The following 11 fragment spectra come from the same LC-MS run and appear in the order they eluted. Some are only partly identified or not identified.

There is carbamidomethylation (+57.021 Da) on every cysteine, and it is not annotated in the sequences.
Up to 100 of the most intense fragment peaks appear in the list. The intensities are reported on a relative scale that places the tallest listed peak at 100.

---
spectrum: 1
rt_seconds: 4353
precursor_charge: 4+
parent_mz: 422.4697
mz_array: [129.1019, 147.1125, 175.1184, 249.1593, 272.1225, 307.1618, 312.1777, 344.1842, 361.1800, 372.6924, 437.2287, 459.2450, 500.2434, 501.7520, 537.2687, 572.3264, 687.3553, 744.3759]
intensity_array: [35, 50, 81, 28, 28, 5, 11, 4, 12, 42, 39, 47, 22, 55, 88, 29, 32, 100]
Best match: AKGNELAEGIRADADR picked at isotope +1
How sure: 90%
Annotated peaks: y1 (175.12); y3 (361.18); y8 2+ (437.23); b5 (500.24); y9 2+ (501.75); y10 2+ (537.27)

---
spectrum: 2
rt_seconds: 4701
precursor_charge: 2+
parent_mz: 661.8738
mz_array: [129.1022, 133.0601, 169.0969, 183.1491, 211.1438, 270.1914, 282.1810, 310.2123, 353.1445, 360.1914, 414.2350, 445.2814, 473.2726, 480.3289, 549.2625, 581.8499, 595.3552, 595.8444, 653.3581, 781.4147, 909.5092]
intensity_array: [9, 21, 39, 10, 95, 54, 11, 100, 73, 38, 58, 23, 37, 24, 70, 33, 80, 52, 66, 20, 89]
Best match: RIPIN(deam)GEKPALN
How sure: 99%
Error: -1.8 ppm
Annotated peaks: y1 (133.06); PA internal (169.10); IP-CO internal (183.15); IP internal (211.14); b2 (270.19); PAL internal (282.18); y4 (414.24); b4 (480.33); b5 (595.36); b11 2+ (595.84); prec-NH3 2+ (653.36); b7 (781.41); b8 (909.51)

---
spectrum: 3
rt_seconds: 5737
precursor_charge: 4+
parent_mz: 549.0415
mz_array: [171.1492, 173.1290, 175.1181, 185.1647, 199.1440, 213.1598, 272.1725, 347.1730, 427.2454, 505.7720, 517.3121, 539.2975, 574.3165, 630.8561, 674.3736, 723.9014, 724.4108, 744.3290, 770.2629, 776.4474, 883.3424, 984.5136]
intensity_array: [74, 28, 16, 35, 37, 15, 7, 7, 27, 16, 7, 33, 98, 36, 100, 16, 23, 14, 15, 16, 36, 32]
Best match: VVMGGDGQVSLGNTVMKGNAKK picked at isotope +3
How sure: 90%
Annotated peaks: a2 (171.15); b2 (199.14); y5 (517.31); y11 2+ (574.32); y12 2+ (630.86); y13 2+ (674.37); y14 2+ (723.90); b8 (744.33); y7 (776.45)

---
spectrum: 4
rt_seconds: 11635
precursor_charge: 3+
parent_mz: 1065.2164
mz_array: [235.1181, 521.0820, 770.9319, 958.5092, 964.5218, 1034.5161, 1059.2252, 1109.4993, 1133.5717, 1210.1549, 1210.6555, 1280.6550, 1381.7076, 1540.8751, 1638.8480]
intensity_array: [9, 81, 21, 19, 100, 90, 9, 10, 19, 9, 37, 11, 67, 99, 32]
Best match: WDPHTHPIVTELKGTVTFVGMEENITIK picked at isotope +1
How sure: 60%
Competing matches: anything else - 40%
Annotated peaks: y9 (1034.52); prec-NH3 3+ (1059.23); y10 (1133.57); y22 2+ (1210.15); y22 2+ iso1 (1210.66); y11 (1280.66); y12 (1381.71); y15 (1638.85)

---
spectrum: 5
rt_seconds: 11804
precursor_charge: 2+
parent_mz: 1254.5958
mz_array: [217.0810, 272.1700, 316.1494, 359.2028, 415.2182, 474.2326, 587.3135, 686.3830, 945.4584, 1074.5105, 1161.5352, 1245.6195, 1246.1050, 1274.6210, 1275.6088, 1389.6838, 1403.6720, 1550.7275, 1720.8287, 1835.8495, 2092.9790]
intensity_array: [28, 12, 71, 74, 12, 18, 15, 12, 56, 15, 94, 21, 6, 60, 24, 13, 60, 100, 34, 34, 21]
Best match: SEVVEQDGLFELSEGSDVLDSPR picked at isotope +1
How sure: 99%
Annotated peaks: b2 (217.08); y2 (272.17); b3 (316.15); y3 (359.20); b4 (415.22); y4 (474.23); y5 (587.31); y6 (686.38); y9 (945.46); y10 (1074.51); y11 (1161.54); y12 (1274.62); y13 (1403.67); y14 (1550.73); y16 (1720.83); y17 (1835.85); y19 (2092.98)

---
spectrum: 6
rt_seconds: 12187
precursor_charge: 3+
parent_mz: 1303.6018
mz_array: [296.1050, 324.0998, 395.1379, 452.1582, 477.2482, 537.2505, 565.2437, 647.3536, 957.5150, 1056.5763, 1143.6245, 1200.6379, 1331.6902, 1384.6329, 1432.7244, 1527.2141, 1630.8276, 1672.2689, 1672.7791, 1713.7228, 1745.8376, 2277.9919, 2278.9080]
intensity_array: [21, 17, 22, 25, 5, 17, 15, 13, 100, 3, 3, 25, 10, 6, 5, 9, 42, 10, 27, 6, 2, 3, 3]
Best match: CYAGIYQATIEDCKVN(deam)GAFDPTTMGSVPNVGLMAQK picked at isotope +1
How sure: 85%
Competing matches: anything else - 15%
Annotated peaks: a2 (296.11); b2 (324.10); b3 (395.14); b4 (452.16); y4 (477.25); a5 (537.25); b5 (565.24); y6 (647.35); y9 (957.52); y10 (1056.58); y11 (1143.62); y12 (1200.64); y13 (1331.69); y14 (1432.72); y16 (1630.83); y31 2+ (1672.27); y31 2+ iso1 (1672.78); y17 (1745.84); b20 (2277.99)

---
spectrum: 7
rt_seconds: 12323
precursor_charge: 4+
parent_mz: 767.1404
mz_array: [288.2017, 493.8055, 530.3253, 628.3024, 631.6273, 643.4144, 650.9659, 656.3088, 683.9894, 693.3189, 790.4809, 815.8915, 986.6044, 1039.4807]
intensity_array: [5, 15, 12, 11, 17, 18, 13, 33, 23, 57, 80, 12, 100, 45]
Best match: RQDLDVLCEHGIGHFDGQPVFLLELR picked at isotope +2
How sure: 75%
Competing matches: RQDLDVLCEHGIGHFDGEPVFLLELR picked at isotope +1 - 15%
More than one peptide fits the precursor and some of the fragments.
Annotated peaks (first sequence): y2 (288.20); y8 2+ (493.81); y4 (530.33); b5 (628.30); b16 3+ (631.63); y5 (643.41); b18 3+ (693.32); y6 (790.48); b14 2+ (815.89); y8 (986.60); b18 2+ (1039.48)

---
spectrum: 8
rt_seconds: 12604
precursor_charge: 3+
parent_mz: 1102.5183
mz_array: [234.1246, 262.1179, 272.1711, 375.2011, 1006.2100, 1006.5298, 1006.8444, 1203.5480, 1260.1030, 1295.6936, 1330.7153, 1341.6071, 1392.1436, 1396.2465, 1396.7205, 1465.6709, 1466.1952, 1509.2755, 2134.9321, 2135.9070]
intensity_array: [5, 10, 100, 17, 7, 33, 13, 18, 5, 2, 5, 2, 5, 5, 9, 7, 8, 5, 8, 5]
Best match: NFLFTYLGQANGEFTQRPDAQMPAGYDPR picked at isotope +1
How sure: 90%
Annotated peaks: a2 (234.12); b2 (262.12); y2 (272.17); b3 (375.20); y22 2+ (1203.55); y23 2+ (1260.10); y24 2+ (1341.61); y25 2+ (1392.14); y26 2+ (1465.67)

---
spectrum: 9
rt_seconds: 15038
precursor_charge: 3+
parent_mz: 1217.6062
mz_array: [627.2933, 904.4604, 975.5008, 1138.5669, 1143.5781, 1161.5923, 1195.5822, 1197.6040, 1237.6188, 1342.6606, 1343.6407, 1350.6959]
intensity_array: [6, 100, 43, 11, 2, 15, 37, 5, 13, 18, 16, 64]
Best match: HAAPFLALNCAALPESLAESELFGYAPGAFTGAQR picked at isotope +3
How sure: 60%
Competing matches: anything else - 40%
Annotated peaks: y9 (904.46); y10 (975.50); y11 (1138.57); y12 (1195.58); y23-NH3 2+ (1197.60); b12 (1237.62); y13 (1342.66); b13 (1350.70)

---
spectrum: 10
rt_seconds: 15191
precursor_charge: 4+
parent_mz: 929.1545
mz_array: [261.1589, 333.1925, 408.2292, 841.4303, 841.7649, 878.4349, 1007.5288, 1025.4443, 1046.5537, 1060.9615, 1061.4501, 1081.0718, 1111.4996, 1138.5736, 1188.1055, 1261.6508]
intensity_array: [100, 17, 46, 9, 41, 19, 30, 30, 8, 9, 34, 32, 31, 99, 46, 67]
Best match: LSESFSNLMDYGFTADMEENLDDVAQGERDWK picked at isotope +1
How sure: 55%
Competing matches: anything else - 45%
Annotated peaks: y2 (333.19); b8 (878.43); y17 2+ (1025.44); y18 2+ (1060.96); y19 2+ (1111.50)

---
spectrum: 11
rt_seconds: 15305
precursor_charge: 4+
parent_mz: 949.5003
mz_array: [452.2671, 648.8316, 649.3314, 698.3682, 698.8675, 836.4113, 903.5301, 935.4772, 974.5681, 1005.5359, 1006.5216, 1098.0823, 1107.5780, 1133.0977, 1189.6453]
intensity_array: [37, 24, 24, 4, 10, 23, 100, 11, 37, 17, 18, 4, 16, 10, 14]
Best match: AGVELAHDVLHTGLAWEKLQELGAFTAVFKVENEA picked at isotope +2
How sure: 60%
Competing matches: anything else - 40%
Annotated peaks: b14-H2O 2+ (698.37); b14-H2O 2+ iso1 (698.87); y7 (836.41); y8 (935.48); b10 (1005.54); y9 (1006.52); y10 (1107.58)

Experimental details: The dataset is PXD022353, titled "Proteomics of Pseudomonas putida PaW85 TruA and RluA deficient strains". The origin of the sample is Pseudomonas putida KT2440. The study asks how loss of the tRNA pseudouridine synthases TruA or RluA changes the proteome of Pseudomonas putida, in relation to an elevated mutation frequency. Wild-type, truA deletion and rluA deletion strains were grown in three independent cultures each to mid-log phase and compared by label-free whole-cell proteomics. The sample: strain: PaW85 (KT2440 isogenic); material: whole cells; genotype: wild type; medium: M9 glucose + casamino acids; time: mid-log phase. The peptides come from proteins digested with trypsin. Acquired on LTQ Orbitrap XL.